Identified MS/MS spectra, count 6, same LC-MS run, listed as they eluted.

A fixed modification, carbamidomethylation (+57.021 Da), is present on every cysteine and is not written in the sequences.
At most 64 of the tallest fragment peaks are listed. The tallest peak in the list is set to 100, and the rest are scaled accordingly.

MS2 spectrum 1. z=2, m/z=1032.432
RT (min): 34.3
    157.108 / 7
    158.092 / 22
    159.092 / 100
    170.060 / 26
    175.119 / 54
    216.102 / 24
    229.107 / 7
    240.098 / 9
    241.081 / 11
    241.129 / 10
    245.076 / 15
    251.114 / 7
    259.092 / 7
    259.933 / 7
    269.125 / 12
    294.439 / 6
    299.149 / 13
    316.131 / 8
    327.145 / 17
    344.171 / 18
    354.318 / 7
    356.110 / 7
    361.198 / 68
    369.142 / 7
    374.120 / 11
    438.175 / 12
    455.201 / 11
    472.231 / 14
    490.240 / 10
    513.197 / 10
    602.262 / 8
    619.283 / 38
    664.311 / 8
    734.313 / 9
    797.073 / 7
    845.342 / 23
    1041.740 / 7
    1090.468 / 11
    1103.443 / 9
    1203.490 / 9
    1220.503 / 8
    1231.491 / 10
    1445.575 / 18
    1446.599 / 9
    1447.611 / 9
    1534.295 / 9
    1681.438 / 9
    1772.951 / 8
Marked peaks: [(175.119, "y1 +R"), (361.198, "y2 +W"), (490.240, "y3 +E"), (619.283, "y4 +E"), (734.313, "y5 +D"), (1090.468, "y8 +EQV"), (316.131, "b2 +WE"), (472.231, "b3 +R"), (845.342, "b6 +EED"), (1103.443, "b8 +EE"), (1231.491, "b9 +Q"), (1445.575, "b11 +VD"), (157.108, "y1-H2O"), (158.092, "y1-NH3"), (344.171, "y2-NH3"), (602.262, "y4-NH3"), (455.201, "b3-NH3"), (1203.490, "a9"), (241.081, "int EE-H2O"), (245.076, "int ED"), (259.092, "int EE"), (356.110, "int EED-H2O"), (374.120, "int EED"), (159.092, "Imm-W")]
Candidate: WEREEDEEQVDEEWR
Conf.: almost certain
Competing matches: none

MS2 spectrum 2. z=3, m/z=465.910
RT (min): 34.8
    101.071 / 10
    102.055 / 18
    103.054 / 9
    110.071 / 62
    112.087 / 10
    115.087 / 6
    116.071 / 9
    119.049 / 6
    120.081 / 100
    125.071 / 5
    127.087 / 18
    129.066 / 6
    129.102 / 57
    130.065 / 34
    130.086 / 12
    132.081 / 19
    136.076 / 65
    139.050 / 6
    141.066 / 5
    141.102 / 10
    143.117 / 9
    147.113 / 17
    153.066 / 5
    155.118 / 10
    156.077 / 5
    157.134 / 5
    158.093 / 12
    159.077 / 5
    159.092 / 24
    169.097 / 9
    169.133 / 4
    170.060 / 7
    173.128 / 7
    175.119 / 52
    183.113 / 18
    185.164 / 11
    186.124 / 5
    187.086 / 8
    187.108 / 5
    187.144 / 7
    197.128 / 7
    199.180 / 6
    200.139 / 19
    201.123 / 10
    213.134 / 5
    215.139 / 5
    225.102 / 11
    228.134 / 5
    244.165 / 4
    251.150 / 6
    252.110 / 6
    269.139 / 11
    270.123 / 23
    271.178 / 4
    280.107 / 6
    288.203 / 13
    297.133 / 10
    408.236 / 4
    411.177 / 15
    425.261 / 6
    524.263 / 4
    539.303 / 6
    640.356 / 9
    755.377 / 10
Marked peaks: [(175.119, "y1 +R"), (288.203, "y2 +L"), (425.261, "y3 +H"), (213.134, "y3 2+"), (539.303, "y4 +N"), (640.356, "y5 +T"), (755.377, "y6 +D"), (158.093, "y1-NH3"), (271.178, "y2-NH3"), (408.236, "y3-NH3"), (297.133, "b2-H2O"), (411.177, "b3-H2O"), (524.263, "b4-H2O"), (101.071, "a1"), (110.071, "Imm-H"), (112.087, "Imm-R-NH3"), (159.092, "Imm-W")]
Candidate: QWNLVDTNHLR
Conf.: almost certain
Competing matches: none

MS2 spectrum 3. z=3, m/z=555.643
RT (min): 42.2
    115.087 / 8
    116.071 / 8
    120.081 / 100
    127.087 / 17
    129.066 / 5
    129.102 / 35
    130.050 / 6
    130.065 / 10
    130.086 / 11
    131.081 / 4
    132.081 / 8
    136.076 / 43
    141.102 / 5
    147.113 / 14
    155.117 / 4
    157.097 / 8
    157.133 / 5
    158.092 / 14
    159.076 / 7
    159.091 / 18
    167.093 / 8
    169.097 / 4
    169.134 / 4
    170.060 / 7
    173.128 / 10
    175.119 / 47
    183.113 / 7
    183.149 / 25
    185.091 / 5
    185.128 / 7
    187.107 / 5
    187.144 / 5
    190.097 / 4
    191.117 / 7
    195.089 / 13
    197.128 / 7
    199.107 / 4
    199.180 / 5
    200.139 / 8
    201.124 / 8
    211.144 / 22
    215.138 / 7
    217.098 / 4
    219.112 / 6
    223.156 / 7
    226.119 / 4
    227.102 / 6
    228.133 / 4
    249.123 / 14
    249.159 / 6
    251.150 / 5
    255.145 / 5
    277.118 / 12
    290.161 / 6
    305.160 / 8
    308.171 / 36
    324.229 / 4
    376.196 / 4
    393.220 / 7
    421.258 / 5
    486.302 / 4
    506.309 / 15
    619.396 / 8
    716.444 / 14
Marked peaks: [(175.119, "y1 +R"), (393.220, "y3 +AF"), (506.309, "y4 +I"), (619.396, "y5 +L"), (716.444, "y6 +P"), (308.171, "b3 +LGH"), (421.258, "b4 +I"), (158.092, "y1-NH3"), (305.160, "y2-NH3"), (376.196, "y3-NH3"), (290.161, "b3-H2O"), (324.229, "int PLI"), (120.081, "Imm-F")]
Candidate: LGHISQEPSPLIAFR
Conf.: almost certain
Competing matches: none

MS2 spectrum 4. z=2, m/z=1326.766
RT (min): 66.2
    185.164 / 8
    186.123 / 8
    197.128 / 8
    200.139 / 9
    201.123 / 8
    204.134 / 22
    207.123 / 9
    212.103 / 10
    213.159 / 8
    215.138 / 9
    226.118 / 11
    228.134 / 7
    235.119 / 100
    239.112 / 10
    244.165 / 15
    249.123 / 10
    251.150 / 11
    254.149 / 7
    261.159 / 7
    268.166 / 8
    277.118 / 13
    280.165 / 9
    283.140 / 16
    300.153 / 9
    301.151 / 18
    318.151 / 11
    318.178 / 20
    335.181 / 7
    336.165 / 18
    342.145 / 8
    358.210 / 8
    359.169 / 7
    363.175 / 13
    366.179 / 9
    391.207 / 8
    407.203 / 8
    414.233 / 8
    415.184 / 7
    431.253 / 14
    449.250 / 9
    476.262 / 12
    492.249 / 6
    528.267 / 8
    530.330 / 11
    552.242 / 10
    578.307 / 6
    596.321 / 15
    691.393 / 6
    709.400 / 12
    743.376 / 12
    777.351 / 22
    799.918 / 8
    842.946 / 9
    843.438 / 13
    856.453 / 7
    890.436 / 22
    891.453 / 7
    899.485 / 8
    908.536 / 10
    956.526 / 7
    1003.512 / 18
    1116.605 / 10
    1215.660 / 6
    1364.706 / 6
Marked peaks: [(204.134, "y2 +GK"), (318.178, "y3 +N"), (530.330, "y5 +VL"), (200.139, "b2 +AK"), (908.536, "b8"), (842.946, "b15 2+"), (899.485, "b16 2+ +L"), (186.123, "y2-H2O"), (301.151, "y3-NH3"), (414.233, "y4-NH3"), (280.165, "b3-NH3")]
Candidate: AKPHTIFLPQHIDADLILVVLNGK
Conf.: highly likely
Competing matches: none

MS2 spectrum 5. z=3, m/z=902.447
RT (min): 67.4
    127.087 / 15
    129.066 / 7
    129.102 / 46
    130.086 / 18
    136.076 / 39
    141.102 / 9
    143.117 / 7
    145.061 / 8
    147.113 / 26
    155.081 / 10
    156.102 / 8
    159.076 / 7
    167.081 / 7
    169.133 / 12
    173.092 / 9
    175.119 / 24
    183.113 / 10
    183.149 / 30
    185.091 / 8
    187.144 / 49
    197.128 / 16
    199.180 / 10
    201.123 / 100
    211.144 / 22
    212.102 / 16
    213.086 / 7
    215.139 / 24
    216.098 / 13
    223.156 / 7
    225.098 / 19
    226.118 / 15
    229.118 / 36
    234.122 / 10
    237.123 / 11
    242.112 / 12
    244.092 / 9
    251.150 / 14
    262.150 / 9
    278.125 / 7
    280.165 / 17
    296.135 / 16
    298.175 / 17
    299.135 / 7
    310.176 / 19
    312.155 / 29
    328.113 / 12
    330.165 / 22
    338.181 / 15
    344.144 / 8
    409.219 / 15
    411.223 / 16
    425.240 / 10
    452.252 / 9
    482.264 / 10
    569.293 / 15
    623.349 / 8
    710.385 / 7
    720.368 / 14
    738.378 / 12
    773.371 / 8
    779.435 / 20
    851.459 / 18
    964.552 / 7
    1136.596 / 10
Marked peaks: [(147.113, "y1 +K"), (310.176, "y2 +Y"), (411.223, "y3 +T"), (482.264, "y4 +A"), (569.293, "y5 +S"), (779.435, "y7 +PL"), (229.118, "b2 +DI"), (330.165, "b3 +T"), (738.378, "b7"), (851.459, "b8 +L"), (964.552, "b9 +I"), (1136.596, "b11 +GD"), (129.102, "y1-H2O"), (130.086, "y1-NH3"), (312.155, "b3-H2O"), (425.240, "b4-H2O"), (720.368, "b7-H2O"), (201.123, "a2"), (710.385, "a7"), (129.066, "int GA"), (145.061, "int SG"), (155.081, "int AT-H2O"), (159.076, "int AS"), (173.092, "int AT"), (183.149, "int PL-CO"), (185.091, "int DP-CO"), (187.144, "int IT-CO"), (197.128, "int IT-H2O"), (211.144, "int PL"), (213.086, "int DP"), (215.139, "int IT"), (216.098, "int SGA"), (223.156, "int HL-CO"), (225.098, "int SH"), (251.150, "int HL"), (278.125, "int ASH-H2O"), (280.165, "int PLS-H2O"), (296.135, "int ASH"), (298.175, "int PLS"), (328.113, "int DDP"), (338.181, "int SHL"), (344.144, "int IDD"), (409.219, "int LASH"), (136.076, "Imm-Y")]
Candidate: DITLASHLIGDMSGATIDDPLSATYK
Conf.: highly likely
Competing matches: none

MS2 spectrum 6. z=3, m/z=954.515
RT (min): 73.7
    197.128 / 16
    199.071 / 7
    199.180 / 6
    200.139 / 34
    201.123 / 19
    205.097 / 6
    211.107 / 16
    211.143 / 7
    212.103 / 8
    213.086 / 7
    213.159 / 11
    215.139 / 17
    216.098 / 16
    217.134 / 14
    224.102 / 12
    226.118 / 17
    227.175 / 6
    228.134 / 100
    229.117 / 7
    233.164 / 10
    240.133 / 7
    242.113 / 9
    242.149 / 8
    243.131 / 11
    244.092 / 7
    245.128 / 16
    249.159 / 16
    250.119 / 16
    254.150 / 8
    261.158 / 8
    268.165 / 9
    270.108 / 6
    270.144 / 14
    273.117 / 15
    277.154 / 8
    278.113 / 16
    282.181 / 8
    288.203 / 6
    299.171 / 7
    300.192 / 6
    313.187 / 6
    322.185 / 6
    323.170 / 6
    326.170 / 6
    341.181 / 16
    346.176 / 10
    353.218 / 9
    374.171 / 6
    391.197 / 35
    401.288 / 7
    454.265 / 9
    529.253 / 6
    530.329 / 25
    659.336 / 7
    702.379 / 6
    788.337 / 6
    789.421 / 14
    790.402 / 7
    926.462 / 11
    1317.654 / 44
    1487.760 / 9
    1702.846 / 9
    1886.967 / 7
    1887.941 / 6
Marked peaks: [(288.203, "y2 +LR"), (401.288, "y3 +I"), (530.329, "y4 +E"), (702.379, "y6 +GD"), (789.421, "y7 +S"), (926.462, "y8 +H"), (1317.654, "y11 +PFF"), (659.336, "y11 2+"), (1487.760, "y13 +GI"), (1702.846, "y15 +SQ"), (1886.967, "y17 +AL"), (228.134, "b2 +IN"), (391.197, "b3 +Y"), (211.107, "b2-NH3"), (374.171, "b3-NH3"), (200.139, "a2"), (199.180, "int IL-CO"), (201.123, "int LS"), (211.143, "int IP"), (213.159, "int VI"), (215.139, "int EI-CO"), (216.098, "int SQ"), (217.134, "int PF-CO"), (227.175, "int IL"), (243.131, "int EI"), (245.128, "int PF"), (249.159, "int YL-CO"), (250.119, "int NY-CO"), (268.165, "int GIP"), (273.117, "int SQG"), (277.154, "int YL"), (278.113, "int NY"), (282.181, "int SVI-H2O"), (299.171, "int QGI"), (300.192, "int SVI"), (529.253, "int PFFH")]
Candidate: INYLATSVIALSQGIPFFHSGDEILR
Conf.: highly likely
Competing matches: none

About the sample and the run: Digest: trypsin. Fragmentation by HCD.